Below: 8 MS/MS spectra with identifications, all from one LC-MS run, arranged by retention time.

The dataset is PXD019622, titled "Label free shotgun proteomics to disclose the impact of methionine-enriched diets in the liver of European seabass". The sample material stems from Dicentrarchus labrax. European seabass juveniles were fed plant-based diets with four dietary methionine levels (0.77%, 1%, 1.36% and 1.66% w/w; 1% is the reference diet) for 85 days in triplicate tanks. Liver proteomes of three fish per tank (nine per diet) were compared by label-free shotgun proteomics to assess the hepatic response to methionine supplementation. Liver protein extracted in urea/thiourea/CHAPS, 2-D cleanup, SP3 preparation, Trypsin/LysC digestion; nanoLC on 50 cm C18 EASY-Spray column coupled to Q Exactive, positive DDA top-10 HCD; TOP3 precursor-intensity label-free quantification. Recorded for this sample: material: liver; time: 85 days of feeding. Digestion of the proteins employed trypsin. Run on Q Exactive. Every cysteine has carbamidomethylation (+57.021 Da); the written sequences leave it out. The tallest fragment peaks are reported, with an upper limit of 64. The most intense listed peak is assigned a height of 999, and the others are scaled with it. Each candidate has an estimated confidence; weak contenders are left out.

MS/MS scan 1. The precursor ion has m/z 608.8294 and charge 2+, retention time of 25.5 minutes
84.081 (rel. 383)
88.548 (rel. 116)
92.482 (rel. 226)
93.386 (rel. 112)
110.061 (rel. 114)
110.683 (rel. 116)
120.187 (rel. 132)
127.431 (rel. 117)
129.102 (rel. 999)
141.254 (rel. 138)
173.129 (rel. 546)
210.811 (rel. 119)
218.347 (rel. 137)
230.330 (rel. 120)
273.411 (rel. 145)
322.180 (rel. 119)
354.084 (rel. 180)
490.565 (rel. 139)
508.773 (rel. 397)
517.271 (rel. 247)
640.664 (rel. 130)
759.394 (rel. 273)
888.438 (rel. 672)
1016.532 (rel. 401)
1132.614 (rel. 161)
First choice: TVKEELGVEGR, probability 90%
Chemical formula: C51H89N15O19 | Monoisotopic mass: 1215.6459 Da | Error: -1.4 ppm | Matched intensity: 47%
Marked peaks: 84.081 K-17 immonium; 173.129 a(2); 508.773 y(9)^2+; 517.271 y(5); 759.394 y(7); 888.438 y(8); 1016.532 y(9)

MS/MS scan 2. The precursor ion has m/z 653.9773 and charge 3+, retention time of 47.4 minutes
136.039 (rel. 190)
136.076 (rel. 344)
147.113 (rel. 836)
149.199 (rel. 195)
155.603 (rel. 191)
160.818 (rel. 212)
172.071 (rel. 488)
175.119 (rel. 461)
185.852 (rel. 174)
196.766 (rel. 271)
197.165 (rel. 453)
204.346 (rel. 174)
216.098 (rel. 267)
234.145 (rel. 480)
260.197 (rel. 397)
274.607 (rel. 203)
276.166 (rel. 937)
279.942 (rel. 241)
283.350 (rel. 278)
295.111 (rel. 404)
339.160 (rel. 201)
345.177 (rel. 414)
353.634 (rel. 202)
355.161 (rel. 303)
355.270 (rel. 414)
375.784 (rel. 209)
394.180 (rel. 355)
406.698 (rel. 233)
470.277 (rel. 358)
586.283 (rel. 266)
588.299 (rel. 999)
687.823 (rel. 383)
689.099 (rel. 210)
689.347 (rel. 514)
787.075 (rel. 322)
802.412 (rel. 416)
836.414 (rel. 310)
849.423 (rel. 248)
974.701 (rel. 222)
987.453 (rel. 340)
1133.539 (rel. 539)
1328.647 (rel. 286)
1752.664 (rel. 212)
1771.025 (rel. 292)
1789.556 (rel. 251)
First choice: KGEVGDWTNHFTPEQSK, probability 90%
Chemical formula: C86H126N24O29 | Monoisotopic mass: 1958.9123 Da | Error: -1.1 ppm | Matched intensity: 31% | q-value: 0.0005 | Protein's organism: Dicentrarchus labrax
Marked peaks: 147.113 y(1); 234.145 y(2); 345.177 y(6)^2+; 355.161 PEQ internal; 586.283 b(6); 588.299 y(5); 687.823 y(11)^2+; 689.347 y(6); 836.414 y(7); 987.453 b(9)

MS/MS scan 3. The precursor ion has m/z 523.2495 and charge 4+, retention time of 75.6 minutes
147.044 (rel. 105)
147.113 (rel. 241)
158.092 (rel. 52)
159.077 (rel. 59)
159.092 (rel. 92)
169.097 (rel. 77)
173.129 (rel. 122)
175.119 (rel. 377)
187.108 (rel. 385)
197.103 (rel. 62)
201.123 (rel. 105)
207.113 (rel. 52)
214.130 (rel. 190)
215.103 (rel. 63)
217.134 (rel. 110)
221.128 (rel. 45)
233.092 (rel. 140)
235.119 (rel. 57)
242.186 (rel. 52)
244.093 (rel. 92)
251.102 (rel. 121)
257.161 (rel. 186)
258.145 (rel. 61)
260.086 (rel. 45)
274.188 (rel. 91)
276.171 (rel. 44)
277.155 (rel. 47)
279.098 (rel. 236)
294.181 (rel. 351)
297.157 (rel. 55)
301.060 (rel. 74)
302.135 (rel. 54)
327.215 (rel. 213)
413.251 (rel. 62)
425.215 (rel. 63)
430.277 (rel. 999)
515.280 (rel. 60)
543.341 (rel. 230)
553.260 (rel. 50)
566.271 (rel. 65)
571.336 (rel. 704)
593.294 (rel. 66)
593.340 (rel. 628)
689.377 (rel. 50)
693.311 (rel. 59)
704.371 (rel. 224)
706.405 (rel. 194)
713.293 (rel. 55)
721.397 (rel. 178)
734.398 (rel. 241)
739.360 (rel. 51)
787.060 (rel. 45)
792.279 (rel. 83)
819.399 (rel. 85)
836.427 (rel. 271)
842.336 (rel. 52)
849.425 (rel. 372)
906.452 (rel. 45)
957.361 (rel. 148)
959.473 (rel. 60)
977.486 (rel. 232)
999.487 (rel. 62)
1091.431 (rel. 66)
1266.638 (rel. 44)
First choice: YDVSLKDALKDECSGDFK, probability 90%
Chemical formula: C90H140N22O33S | Monoisotopic mass: 2088.9674 Da | Error: +0.7 ppm | Matched intensity: 14% | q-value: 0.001
Marked peaks: 147.113 y(1); 251.102 a(2); 276.171 y(2)-18; 277.155 y(2)-17; 279.098 b(2); 294.181 y(2); 553.260 y(5); 713.293 y(6); 842.336 y(7); 906.452 y(16)^2+; 957.361 y(8)

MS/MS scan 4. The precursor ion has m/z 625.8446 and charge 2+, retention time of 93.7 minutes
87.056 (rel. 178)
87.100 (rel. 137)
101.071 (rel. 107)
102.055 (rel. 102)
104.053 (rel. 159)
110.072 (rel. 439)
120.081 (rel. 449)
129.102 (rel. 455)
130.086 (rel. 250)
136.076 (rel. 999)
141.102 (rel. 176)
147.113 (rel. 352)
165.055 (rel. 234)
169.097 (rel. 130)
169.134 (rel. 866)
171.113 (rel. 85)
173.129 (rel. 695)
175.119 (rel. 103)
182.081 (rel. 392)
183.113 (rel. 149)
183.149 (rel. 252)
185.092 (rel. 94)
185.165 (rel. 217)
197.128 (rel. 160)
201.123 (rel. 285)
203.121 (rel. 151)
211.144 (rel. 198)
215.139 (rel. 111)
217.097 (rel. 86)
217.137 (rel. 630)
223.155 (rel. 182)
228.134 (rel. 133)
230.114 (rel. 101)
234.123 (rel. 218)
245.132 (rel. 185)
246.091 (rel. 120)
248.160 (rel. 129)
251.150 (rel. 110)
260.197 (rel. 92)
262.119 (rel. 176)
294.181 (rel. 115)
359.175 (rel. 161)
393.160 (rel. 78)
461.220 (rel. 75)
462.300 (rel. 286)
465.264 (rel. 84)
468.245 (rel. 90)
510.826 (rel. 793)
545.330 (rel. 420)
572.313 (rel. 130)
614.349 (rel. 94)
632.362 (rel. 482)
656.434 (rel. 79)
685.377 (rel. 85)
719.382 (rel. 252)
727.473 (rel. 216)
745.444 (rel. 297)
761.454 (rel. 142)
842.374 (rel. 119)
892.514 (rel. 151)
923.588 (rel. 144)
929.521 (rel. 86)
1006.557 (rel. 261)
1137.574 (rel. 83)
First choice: IMNFISPSLTK, probability 99%
Chemical formula: C57H95N13O16S | Monoisotopic mass: 1249.6740 Da | Error: +0.5 ppm | Matched intensity: 32% | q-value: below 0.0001 | Protein's organism: Dicentrarchus labrax
Marked peaks: 87.056 N immonium; 104.053 M immonium; 120.081 F immonium; 129.102 y(1)-18; 130.086 y(1)-17; 147.113 y(1); 217.137 a(2); 245.132 b(2); 248.160 y(2); 359.175 b(3); 393.160 MNF internal; 545.330 y(5); 614.349 y(6)-18; 632.362 y(6); 745.444 y(7); 892.514 y(8); 1006.557 y(9)

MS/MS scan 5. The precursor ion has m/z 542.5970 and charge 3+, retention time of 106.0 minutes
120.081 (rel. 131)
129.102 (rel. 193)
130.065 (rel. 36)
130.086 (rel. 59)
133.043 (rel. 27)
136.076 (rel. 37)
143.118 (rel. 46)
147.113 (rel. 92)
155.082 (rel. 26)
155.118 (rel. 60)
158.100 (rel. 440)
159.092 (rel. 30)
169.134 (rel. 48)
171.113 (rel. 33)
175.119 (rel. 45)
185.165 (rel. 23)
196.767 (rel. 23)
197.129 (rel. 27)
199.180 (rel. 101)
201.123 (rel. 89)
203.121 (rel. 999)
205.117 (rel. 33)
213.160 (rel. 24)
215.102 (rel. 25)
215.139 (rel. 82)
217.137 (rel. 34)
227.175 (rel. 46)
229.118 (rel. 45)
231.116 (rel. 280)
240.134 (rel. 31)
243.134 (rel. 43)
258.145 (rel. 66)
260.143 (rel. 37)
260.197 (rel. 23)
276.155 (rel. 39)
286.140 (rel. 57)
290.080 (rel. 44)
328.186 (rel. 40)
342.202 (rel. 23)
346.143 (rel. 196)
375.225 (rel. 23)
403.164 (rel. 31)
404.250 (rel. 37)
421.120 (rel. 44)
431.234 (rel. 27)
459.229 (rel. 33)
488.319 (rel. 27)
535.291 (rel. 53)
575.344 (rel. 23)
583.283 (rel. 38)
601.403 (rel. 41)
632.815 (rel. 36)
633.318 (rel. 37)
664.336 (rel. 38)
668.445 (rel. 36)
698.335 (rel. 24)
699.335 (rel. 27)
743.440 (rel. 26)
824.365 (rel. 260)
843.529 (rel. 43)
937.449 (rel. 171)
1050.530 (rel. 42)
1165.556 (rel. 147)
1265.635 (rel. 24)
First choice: MVMVDLLCEMKEK, probability 99%
Chemical formula: C68H120N16O21S4 | Monoisotopic mass: 1624.7697 Da | Error: -0.3 ppm | Matched intensity: 68% | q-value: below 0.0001 | Protein's organism: Dicentrarchus labrax
Marked peaks: 129.102 y(1)-18; 130.086 y(1)-17; 133.043 C(cam) immonium; 147.113 y(1); 199.180 LL-28 internal; 201.123 DL-28 internal; 203.121 a(2); 215.102 VD internal; 227.175 LL internal; 229.118 DL internal; 231.116 b(2); 258.145 y(2)-18; 260.143 MK internal; 276.155 y(2); 290.080 CE internal; 328.186 VDL internal; 342.202 DLL internal; 346.143 MVD internal; 403.164 LCE internal; 404.250 y(3); 421.120 CEM internal; 459.229 MVDL internal; 535.291 y(4); 583.283 y(9)^2+; 632.815 y(10)^2+; 633.318 y(10)^2+ iso1; 664.336 y(5); 698.335 y(11)^2+; 824.365 y(6); 937.449 y(7); 1050.530 y(8); 1165.556 y(9)

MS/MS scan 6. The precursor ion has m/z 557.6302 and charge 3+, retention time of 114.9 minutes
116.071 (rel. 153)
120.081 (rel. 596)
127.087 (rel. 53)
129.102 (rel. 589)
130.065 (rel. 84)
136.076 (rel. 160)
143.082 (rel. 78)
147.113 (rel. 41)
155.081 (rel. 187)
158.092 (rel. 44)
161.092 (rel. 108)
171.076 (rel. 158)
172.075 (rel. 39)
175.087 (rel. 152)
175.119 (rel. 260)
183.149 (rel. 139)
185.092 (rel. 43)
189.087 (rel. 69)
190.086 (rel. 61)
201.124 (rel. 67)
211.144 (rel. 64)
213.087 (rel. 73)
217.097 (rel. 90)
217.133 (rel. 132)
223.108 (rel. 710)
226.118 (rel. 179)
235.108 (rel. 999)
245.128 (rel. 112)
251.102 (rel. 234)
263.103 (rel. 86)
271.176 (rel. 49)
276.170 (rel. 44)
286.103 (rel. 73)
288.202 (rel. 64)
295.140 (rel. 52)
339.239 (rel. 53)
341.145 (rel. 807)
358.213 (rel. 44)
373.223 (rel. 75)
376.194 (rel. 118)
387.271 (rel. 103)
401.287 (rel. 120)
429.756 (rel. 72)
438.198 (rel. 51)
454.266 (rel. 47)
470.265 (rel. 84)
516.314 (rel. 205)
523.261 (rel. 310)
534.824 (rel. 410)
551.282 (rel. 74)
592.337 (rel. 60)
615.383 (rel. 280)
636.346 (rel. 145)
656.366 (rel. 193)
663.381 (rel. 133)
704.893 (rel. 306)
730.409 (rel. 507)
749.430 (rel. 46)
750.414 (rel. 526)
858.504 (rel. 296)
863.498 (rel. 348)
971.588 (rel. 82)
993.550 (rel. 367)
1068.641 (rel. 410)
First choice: DFPGADPLKDVEVLR, probability 99%
Chemical formula: C75H119N19O24 | Monoisotopic mass: 1669.8675 Da | Error: +0.7 ppm | Matched intensity: 58% | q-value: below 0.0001 | Protein's organism: Dicentrarchus labrax
Marked peaks: 120.081 F immonium; 127.087 PG-28 internal; 155.081 PG internal; 158.092 y(1)-17; 175.119 y(1); 183.149 PL-28 internal; 185.092 DP-28 internal; 211.144 PL internal; 213.087 DP internal; 217.133 FP-28 internal; 226.118 PGA internal; 235.108 a(2); 245.128 FP internal; 263.103 b(2); 271.176 y(2)-17; 288.202 y(2); 339.239 PLK internal; 341.145 PGAD internal; 387.271 y(3); 429.756 y(7)^2+; 438.198 PGADP internal; 454.266 DPLK internal; 470.265 y(13)^3+; 516.314 y(4); 534.824 y(9)^2+; 551.282 PGADPL internal; 592.337 y(10)^2+; 615.383 y(5); 656.366 y(12)^2+; 704.893 y(13)^2+; 730.409 y(6); 858.504 y(7); 971.588 y(8); 1068.641 y(9)

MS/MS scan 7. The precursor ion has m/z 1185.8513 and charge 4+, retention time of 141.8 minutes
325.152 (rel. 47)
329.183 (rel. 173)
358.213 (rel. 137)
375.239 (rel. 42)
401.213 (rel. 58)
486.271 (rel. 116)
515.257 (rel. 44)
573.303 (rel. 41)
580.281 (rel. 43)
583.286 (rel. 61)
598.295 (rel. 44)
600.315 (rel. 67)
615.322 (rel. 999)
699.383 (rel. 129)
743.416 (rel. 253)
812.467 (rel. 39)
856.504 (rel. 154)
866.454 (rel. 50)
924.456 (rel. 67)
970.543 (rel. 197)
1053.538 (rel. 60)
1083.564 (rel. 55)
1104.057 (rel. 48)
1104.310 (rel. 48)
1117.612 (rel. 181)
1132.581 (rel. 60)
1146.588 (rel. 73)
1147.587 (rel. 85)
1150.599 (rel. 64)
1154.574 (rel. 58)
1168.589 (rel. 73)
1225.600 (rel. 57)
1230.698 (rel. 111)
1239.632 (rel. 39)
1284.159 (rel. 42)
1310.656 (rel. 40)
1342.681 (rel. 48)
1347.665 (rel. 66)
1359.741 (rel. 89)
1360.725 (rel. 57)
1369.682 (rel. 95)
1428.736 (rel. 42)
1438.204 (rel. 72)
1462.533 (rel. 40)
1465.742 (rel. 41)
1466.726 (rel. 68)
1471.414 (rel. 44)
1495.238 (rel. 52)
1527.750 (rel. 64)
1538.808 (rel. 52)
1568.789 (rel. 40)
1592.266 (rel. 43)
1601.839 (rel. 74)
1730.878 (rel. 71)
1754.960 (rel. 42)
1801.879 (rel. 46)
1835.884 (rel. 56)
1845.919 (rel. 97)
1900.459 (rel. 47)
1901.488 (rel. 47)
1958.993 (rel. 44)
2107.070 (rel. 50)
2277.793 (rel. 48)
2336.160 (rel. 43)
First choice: TNIPFLQNVLSNHQFLHSTVDTQFIDENQELFNLKPTQNR, probability 90%
Chemical formula: C211H323N59O66 | Monoisotopic mass: 4739.3732 Da | Error: +0.6 ppm | Matched intensity: 58% | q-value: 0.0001 | Protein's organism: Dicentrarchus labrax
Marked peaks: 329.183 b(3); 358.213 IPF internal; 486.271 PFLQ internal; 573.303 b(5); 598.295 y(5)-17; 600.315 PFLQN internal; 615.322 y(5); 699.383 PFLQNV internal; 743.416 y(6); 856.504 y(7); 970.543 y(8); 1053.538 y(17)^2+; 1117.612 y(9); 1225.600 y(20)^2+; 1230.698 y(10); 1359.741 y(11); 1471.414 y(37)^3+; 1601.839 y(13); 1730.878 y(14); 1845.919 y(15); 1958.993 y(16)

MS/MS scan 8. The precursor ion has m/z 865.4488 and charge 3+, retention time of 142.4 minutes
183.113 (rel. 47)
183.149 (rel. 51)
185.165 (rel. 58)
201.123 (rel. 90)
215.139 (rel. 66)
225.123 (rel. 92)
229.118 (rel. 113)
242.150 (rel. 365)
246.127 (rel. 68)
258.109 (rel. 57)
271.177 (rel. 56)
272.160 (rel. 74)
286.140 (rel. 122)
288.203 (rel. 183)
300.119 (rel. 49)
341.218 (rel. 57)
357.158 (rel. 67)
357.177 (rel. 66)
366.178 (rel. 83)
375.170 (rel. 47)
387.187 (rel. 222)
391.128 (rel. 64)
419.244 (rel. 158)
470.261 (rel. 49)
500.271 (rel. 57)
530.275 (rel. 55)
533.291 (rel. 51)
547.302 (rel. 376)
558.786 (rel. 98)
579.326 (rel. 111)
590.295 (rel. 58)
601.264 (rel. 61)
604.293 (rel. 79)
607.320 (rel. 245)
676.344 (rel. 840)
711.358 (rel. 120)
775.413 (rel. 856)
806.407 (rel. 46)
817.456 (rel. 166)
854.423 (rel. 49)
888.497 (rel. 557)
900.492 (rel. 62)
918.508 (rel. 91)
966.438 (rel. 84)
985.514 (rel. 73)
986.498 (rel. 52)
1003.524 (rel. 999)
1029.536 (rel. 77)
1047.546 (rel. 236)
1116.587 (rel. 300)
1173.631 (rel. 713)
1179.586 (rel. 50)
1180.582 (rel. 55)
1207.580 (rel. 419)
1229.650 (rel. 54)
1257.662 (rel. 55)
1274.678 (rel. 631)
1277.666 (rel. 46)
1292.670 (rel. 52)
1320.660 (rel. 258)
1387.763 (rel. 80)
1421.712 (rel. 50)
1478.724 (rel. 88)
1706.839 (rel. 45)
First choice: LQVEHPITECITGLDLVEQMIR, probability 99%
Chemical formula: C112H188N30O36S2 | Monoisotopic mass: 2593.3244 Da | Error: +0.1 ppm | Matched intensity: 90% | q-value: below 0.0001 | Protein's organism: Dicentrarchus labrax
Marked peaks: 201.123 VE-28 internal; 215.139 IT internal; 225.123 b(2)-17; 229.118 VE internal; 242.150 b(2); 258.109 EQ internal; 271.177 y(2)-17; 272.160 ITG internal; 286.140 GLD internal; 288.203 y(2); 341.218 b(3); 357.158 CIT-18 internal; 357.177 QVE internal; 366.178 VEH internal; 375.170 CIT internal; 387.187 TGLD internal; 391.128 TEC internal; 419.244 y(3); 470.261 b(4); 530.275 y(4)-17; 547.302 y(4); 579.326 a(5); 590.295 b(5)-17; 601.264 PITEC internal; 604.293 b(10)^2+; 607.320 b(5); 676.344 y(5); 711.358 b(12)^2+; 775.413 y(6); 817.456 b(7); 888.497 y(7); 900.492 b(8)-18; 918.508 b(8); 985.514 y(8)-18; 986.498 y(8)-17; 1003.524 y(8); 1029.536 b(9)-18; 1047.546 b(9); 1173.631 y(10); 1179.586 a(10); 1180.582 a(10) iso1; 1207.580 b(10); 1274.678 y(11); 1292.670 a(11); 1320.660 b(11); 1387.763 y(12); 1421.712 b(12); 1478.724 b(13); 1706.839 b(15)